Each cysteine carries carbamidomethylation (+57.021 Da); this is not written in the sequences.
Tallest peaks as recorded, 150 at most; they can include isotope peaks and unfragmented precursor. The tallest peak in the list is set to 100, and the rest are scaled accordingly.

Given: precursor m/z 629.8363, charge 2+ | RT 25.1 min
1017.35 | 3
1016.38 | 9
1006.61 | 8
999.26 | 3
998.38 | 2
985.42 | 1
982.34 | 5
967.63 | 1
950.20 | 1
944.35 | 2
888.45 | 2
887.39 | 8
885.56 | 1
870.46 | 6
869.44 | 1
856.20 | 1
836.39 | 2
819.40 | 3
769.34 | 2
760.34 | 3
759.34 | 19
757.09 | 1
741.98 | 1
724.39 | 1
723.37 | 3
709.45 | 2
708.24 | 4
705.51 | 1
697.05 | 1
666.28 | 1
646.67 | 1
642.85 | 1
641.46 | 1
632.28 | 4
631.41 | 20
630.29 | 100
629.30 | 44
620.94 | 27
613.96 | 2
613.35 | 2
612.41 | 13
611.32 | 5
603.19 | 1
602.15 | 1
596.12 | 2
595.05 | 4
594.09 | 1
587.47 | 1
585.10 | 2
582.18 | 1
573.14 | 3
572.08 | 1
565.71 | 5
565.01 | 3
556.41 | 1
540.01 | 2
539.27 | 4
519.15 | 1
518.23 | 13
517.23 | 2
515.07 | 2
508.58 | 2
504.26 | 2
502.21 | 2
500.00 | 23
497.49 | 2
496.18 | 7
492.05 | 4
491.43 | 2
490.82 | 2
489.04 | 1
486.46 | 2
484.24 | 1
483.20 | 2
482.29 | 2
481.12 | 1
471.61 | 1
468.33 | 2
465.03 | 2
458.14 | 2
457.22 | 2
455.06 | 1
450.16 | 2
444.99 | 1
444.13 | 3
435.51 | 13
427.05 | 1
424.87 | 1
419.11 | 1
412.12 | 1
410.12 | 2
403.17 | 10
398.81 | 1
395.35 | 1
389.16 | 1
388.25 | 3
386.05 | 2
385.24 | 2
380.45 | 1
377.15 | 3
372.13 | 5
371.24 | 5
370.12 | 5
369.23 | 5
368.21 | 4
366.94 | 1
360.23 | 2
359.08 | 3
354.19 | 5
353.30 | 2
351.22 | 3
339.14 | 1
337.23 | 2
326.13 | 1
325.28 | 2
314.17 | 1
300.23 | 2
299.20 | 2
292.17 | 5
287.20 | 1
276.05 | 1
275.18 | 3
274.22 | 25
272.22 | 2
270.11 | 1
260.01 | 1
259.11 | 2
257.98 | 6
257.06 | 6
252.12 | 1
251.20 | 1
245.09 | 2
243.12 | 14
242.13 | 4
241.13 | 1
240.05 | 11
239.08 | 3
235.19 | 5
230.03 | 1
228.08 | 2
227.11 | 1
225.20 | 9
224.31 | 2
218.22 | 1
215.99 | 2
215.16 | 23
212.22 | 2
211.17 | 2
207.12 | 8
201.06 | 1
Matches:
  ELEQKLDEVR - 99%
Modifications: none; Elemental formula: C53H91N15O20; Matched intensity: 32%; Bonds covered: 6 of 9; From protein: Negative regulator of genetic competence ClpC/MecB (clpC, P37571); Measured neutral mass: 1257.658 Da; Residues whose order the peaks leave open: E1-L2, K5-L6, V9-R10
Assigned peaks: 215.16 a2 | 225.20 b2-H2O | 243.12 b2 | 257.06 y2-NH3 | 274.22 y2 | 354.19 b3-H2O | 385.24 y3-H2O | 403.17 y3 | 482.29 b4-H2O | 500.00 b4 | 518.23 y4 | 519.15 y4 M+1 | 611.32 b5-NH3 | 620.94 precursor-H2O²⁺ | 723.37 b6-H2O | 724.39 b6-H2O M+1 | 759.34 y6 | 760.34 y6 M+1 | 869.44 y7-H2O | 870.46 y7-NH3 | 887.39 y7 | 888.45 y7 M+1 | 985.42 b8 | 1016.38 y8 | 1017.35 y8 M+1

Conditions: Organism: Bacillus subtilis subsp. subtilis NCIB 3610 = ATCC 6051 = DSM 10. Conditions of this sample: strain: NCIB 3610; material: pellicle biofilm cells; time: 28 h. Protein cleavage by trypsin. Acquired with HCD fragmentation. Expect fragment mass errors of up to 0.5 m/z.